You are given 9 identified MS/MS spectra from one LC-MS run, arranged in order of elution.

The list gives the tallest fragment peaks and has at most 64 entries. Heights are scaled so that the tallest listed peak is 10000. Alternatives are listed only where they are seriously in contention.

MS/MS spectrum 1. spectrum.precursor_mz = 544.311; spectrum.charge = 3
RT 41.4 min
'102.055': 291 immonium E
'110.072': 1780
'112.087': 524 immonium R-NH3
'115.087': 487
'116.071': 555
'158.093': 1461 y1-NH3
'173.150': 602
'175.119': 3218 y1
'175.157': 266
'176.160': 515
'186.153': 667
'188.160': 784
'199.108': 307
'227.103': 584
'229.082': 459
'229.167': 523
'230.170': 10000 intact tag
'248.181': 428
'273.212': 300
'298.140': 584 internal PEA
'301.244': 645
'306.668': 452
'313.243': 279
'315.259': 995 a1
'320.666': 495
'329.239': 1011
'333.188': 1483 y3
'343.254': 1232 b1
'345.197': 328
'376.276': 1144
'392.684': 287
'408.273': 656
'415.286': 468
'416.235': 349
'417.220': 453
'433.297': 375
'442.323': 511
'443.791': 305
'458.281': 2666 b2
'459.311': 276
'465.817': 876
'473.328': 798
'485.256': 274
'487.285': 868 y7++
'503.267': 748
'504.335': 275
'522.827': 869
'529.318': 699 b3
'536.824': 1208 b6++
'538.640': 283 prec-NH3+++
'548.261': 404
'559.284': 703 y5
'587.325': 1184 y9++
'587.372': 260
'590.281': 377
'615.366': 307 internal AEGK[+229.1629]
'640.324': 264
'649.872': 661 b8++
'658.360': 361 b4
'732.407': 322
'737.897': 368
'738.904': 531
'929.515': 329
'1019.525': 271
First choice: [+229.1629]-LDAEGK[+229.1629]PEASR
P(correct): 99%
PTMs: a TMT 6/10/11-plex tag on the N-terminus and a TMT 6/10/11-plex tag on K6
Matched intensity: 55%
Bond coverage: 7 of 10
Residues the ladder does not order: G5-K6, P7-E8, A9-S10

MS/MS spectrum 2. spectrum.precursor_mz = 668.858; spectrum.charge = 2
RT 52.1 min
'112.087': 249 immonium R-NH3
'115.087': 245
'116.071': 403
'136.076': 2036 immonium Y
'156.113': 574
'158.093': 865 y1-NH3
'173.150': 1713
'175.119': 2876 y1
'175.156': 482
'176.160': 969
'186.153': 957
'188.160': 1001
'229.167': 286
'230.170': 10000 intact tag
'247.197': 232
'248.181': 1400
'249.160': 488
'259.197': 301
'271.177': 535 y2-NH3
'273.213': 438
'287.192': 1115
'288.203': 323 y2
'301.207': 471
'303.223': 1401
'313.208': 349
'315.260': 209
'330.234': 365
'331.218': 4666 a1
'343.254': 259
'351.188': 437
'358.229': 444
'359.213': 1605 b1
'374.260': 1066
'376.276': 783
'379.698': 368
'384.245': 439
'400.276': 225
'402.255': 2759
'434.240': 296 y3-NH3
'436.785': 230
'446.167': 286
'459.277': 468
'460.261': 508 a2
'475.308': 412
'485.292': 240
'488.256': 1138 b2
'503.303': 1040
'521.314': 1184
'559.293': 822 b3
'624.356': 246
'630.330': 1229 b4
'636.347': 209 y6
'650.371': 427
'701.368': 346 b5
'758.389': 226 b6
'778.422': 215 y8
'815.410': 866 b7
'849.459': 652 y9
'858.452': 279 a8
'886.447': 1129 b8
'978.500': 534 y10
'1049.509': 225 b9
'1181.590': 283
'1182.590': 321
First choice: [+229.1629]-EEAAAGGAYLR
P(correct): 99%
PTMs: a TMT 6/10/11-plex tag on the N-terminus
Matched intensity: 56%
Bond coverage: 10 of 10
Residues the ladder does not order: none

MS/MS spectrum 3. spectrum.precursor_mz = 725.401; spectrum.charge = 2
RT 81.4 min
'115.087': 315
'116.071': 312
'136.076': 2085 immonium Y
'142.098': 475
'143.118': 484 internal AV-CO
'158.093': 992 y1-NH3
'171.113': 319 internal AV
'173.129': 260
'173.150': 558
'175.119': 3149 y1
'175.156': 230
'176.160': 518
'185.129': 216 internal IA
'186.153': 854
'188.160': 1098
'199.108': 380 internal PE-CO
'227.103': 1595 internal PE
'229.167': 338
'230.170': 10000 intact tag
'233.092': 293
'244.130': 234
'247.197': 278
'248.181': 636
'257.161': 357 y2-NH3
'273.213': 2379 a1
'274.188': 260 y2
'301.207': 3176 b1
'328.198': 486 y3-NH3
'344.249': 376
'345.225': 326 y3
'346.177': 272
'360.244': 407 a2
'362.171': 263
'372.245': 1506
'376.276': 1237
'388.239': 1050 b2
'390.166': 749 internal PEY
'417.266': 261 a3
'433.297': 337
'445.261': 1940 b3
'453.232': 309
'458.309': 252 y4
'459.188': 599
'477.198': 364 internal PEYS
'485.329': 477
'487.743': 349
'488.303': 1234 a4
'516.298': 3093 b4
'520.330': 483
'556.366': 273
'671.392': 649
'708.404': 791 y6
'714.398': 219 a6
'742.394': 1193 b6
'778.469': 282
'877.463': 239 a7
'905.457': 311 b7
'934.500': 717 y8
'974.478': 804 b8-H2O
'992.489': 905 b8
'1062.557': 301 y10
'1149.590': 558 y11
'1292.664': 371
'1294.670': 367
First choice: [+229.1629]-ASGAPEYSIAVR
P(correct): 99%
PTMs: a TMT 6/10/11-plex tag on the N-terminus
Matched intensity: 74%
Bond coverage: 10 of 11
Residues the ladder does not order: P5-E6
Another precursor seems to contribute: [+229.1629]-AALADASVSGK[+229.1629]/2 at m/z 724.43, with b2 372.25, y1 376.28, y2 433.30, b3 485.33, y3 520.33, b4 556.37, b5 671.39

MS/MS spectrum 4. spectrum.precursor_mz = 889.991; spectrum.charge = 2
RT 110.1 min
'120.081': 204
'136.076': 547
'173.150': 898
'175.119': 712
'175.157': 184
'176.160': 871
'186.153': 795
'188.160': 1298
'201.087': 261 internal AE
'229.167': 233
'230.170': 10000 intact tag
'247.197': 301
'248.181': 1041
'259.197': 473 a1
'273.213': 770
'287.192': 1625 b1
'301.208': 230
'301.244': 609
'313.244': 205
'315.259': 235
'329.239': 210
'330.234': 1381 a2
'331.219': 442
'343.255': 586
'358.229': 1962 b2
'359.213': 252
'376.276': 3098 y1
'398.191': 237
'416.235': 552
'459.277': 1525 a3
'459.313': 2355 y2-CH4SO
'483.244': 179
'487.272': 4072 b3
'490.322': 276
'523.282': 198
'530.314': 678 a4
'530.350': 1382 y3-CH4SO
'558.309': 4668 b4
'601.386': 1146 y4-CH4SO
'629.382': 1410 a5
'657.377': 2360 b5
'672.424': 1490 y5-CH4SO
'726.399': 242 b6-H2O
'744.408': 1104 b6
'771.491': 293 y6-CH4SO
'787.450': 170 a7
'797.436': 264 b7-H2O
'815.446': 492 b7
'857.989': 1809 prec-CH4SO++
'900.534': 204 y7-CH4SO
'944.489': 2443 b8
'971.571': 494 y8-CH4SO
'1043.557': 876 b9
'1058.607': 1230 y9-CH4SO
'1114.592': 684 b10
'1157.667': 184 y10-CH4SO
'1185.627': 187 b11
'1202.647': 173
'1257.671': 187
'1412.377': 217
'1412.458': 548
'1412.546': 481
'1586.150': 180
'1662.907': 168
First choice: [+229.1629]-GAEAVSAEVAAAM[+15.9949]K[+229.1629]
P(correct): 99%
PTMs: a TMT 6/10/11-plex tag on the N-terminus, oxidation on M13 and a TMT 6/10/11-plex tag on K14
Matched intensity: 78%
Bond coverage: 12 of 13
Residues the ladder does not order: A12-M13

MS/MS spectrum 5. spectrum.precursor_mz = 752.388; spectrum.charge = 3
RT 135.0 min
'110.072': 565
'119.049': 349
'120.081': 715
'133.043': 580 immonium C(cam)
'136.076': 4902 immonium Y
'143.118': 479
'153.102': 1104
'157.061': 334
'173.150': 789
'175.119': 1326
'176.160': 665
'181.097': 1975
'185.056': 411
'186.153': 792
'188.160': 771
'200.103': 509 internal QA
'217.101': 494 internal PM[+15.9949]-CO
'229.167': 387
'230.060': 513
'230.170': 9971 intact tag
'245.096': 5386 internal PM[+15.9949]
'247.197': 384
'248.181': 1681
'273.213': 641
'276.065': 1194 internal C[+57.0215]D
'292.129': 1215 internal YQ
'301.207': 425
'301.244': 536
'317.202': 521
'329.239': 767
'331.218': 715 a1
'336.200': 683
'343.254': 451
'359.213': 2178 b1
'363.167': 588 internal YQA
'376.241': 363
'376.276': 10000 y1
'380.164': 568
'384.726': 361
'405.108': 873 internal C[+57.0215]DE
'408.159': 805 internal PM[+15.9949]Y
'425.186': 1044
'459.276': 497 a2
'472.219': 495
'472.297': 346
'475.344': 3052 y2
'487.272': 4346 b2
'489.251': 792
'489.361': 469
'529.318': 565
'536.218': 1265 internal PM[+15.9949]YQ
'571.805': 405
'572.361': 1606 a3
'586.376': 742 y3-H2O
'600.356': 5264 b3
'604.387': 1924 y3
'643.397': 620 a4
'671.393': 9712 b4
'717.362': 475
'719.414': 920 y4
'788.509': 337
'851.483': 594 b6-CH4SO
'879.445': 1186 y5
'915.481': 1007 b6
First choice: [+229.1629]-EQIAPM[+15.9949]YQAVC[+57.0215]DEVK[+229.1629]
P(correct): 99%
PTMs: a TMT 6/10/11-plex tag on the N-terminus, oxidation on M6, carbamidomethylation on C11 and a TMT 6/10/11-plex tag on K15
Matched intensity: 75%
Bond coverage: 10 of 14
Residues the ladder does not order: P5-M6, Y7-V10

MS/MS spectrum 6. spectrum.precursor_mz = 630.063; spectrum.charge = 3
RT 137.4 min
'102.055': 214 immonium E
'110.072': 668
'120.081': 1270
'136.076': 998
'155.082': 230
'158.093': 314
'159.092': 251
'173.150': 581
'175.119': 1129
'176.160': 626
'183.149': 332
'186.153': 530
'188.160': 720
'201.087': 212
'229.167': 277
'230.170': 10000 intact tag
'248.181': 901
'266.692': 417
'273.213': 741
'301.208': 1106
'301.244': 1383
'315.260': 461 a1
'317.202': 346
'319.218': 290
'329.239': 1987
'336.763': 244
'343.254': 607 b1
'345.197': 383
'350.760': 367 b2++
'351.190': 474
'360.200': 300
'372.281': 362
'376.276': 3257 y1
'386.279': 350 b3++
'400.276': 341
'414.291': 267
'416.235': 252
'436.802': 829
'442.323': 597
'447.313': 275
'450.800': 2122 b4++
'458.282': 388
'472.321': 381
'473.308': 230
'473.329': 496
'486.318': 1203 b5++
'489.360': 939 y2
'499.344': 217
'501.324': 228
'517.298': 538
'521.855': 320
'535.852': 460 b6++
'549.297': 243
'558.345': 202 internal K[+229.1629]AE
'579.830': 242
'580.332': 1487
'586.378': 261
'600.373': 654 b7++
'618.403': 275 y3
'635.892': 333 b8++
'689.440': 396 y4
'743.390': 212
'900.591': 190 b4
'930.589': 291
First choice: [+229.1629]-LK[+229.1629]AEAVEAELK[+229.1629]
P(correct): 99%
PTMs: a TMT 6/10/11-plex tag on the N-terminus, a TMT 6/10/11-plex tag on K2 and a TMT 6/10/11-plex tag on K11
Matched intensity: 47%
Bond coverage: 10 of 10
Residues the ladder does not order: none

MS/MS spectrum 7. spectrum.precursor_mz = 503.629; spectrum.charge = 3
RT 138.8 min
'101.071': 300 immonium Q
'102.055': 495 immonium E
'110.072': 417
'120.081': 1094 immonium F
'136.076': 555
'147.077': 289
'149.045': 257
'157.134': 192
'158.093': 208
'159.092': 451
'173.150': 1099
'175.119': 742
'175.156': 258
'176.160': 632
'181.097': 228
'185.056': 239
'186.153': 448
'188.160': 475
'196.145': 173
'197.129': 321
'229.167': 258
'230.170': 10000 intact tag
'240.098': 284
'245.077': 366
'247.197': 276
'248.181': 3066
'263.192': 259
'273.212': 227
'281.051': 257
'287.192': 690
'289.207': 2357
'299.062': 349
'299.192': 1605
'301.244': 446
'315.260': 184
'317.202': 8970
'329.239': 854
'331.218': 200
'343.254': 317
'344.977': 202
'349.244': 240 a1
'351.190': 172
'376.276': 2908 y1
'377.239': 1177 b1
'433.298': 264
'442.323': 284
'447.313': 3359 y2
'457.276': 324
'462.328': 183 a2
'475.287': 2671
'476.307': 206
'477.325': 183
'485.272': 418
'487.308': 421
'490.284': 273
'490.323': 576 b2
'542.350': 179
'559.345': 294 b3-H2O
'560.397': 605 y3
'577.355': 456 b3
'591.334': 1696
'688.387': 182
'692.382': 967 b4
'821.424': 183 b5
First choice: [+229.1629]-FLSDEQIAK[+229.1629]
P(correct): 99%
PTMs: a TMT 6/10/11-plex tag on the N-terminus and a TMT 6/10/11-plex tag on K9
Matched intensity: 39%
Bond coverage: 8 of 8
Residues the ladder does not order: none

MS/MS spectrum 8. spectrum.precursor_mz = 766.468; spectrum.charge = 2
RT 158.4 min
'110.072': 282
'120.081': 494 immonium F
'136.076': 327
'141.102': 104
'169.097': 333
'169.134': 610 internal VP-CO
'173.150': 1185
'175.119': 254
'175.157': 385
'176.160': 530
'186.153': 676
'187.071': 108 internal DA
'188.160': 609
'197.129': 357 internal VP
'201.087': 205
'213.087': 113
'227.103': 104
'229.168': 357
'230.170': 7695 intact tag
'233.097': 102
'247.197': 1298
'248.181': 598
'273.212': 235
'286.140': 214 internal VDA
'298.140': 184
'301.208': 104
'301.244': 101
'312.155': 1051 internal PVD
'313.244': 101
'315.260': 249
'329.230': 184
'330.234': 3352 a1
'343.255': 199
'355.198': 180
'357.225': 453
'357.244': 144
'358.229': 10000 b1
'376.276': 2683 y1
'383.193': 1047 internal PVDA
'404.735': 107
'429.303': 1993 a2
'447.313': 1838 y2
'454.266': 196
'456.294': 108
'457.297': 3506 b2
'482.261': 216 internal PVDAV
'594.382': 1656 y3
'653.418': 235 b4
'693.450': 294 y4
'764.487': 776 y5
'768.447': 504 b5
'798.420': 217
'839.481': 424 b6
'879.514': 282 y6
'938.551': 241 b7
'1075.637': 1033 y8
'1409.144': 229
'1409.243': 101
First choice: [+229.1629]-QVPVDAVFAK[+229.1629]
P(correct): 99%
PTMs: a TMT 6/10/11-plex tag on the N-terminus and a TMT 6/10/11-plex tag on K10
Matched intensity: 79%
Bond coverage: 8 of 9
Residues the ladder does not order: P3-V4

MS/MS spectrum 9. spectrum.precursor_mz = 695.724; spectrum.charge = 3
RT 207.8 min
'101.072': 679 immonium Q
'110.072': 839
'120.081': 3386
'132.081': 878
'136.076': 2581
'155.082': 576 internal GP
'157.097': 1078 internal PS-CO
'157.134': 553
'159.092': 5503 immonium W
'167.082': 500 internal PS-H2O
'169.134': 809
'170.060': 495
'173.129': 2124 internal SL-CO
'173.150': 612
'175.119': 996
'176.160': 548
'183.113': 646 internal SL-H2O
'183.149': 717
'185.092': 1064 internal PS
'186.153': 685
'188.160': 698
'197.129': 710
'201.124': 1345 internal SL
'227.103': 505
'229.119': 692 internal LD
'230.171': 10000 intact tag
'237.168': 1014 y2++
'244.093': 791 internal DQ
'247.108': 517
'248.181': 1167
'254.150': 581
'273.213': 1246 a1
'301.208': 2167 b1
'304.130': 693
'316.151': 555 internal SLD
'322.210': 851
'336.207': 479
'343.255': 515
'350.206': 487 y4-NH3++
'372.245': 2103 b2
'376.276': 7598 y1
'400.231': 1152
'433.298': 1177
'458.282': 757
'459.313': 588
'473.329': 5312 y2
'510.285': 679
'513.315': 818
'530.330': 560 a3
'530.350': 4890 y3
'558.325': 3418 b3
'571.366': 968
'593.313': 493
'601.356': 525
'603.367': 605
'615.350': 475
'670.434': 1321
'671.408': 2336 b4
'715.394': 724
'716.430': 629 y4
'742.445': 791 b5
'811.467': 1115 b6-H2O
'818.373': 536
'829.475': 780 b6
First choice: [+229.1629]-AAWLASLDQPSWGPK[+229.1629]
P(correct): 99%
PTMs: a TMT 6/10/11-plex tag on the N-terminus and a TMT 6/10/11-plex tag on K15
Matched intensity: 66%
Bond coverage: 10 of 14
Residues the ladder does not order: L7-S11

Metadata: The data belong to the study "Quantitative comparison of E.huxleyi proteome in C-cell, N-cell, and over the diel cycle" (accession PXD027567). organism=Emiliania huxleyi. Quantitative TMT proteomics of whole-cell Emiliania huxleyi proteome over a 24 hour light/dark cycle, and comparing calcifying C-cells with non-calcifying N-cells. The design samples time points across the diel cycle. Protease for the digest: trypsin. Fragmentation was carried out by HCD, with Q Exactive HF as the instrument.